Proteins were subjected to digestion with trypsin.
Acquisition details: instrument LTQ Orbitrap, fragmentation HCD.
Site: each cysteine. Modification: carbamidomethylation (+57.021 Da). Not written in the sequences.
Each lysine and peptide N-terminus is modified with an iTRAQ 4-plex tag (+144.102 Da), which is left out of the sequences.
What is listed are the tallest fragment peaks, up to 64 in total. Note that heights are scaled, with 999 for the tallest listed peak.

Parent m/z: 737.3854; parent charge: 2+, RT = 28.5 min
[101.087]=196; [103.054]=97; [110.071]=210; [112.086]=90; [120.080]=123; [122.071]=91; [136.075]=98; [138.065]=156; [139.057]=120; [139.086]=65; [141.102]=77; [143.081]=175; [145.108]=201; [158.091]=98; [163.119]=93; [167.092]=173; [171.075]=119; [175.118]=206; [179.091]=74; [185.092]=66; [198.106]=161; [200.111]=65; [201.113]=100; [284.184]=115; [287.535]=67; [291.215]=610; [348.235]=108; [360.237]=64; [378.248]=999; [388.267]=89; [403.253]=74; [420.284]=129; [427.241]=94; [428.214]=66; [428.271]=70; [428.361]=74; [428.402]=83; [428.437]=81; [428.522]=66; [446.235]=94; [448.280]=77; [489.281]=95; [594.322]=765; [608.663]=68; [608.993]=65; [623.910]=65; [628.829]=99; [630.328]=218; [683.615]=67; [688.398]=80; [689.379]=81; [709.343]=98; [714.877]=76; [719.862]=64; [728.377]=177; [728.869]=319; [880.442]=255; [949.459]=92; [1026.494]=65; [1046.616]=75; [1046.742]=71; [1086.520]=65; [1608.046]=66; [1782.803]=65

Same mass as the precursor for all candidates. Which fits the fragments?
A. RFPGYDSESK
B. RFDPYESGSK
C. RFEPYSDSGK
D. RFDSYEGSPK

Answer: A
Matched b and y fragment ions: 7 for A, 4 for B, 4 for C and 4 for D.

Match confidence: highly likely, 95%
Explained peaks: y1 (291.215) | y2 (378.248) | y4 (594.322) | y5 (709.343) | y8 (1026.494) | b2 (448.280) | b6 (880.442) | y2-H2O (360.237) | y3-H2O (489.281) | b7-H2O (949.459) | a2 (420.284) | prec-H2O^2+ (728.377) | prec-NH3^2+ (728.869) | imm. R-NH3 (112.086) | imm. F (120.080) | imm. Y (136.075) | cleaved tag (145.108)